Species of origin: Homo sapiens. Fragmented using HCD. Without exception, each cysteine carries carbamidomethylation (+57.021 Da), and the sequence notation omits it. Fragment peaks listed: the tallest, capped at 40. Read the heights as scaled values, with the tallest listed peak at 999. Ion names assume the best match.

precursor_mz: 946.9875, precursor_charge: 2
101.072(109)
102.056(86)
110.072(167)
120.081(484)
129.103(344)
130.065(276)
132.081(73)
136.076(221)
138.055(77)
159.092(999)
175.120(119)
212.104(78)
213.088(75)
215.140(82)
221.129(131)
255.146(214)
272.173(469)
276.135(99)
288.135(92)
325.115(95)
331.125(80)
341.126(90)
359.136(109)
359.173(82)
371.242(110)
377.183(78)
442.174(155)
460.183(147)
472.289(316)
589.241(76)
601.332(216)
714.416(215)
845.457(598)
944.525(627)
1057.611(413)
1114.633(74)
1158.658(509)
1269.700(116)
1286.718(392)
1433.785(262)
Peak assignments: 175.12 -> y1 +R | 272.17 -> y2 +P | 371.24 -> y3 +V | 472.29 -> y4 +T | 601.33 -> y5 +E | 714.42 -> y6 +L | 845.46 -> y7 +M | 944.53 -> y8 +V | 1057.61 -> y9 +L | 1158.66 -> y10 +T | 1286.72 -> y11 +Q | 1433.79 -> y12 +F | 359.14 -> b3 +GDW | 460.18 -> b4 +T | 255.15 -> y2-NH3 | 1269.70 -> y11-NH3 | 341.13 -> b3-H2O | 442.17 -> b4-H2O | 589.24 -> b5-H2O | 215.14 -> int(TL) | 276.14 -> int(FQ) | 288.14 -> int(WT) | 359.17 -> int(TFQ-H2O) | 377.18 -> int(TFQ) | 101.07 -> imm(Q) | 102.06 -> imm(E) | 120.08 -> imm(F) | 159.09 -> imm(W)
Best match: GDWTFQTLVMLETVPR
Conf.: 99%
Modifications: none | Molecular formula: C86H133N21O25S | Calculated monoisotopic mass: 1891.9502 Da | Precursor mass error: +5.4 ppm | Matched intensity: 81% | Observed mass: 1891.960 Da | Order taken from the database: G1-W3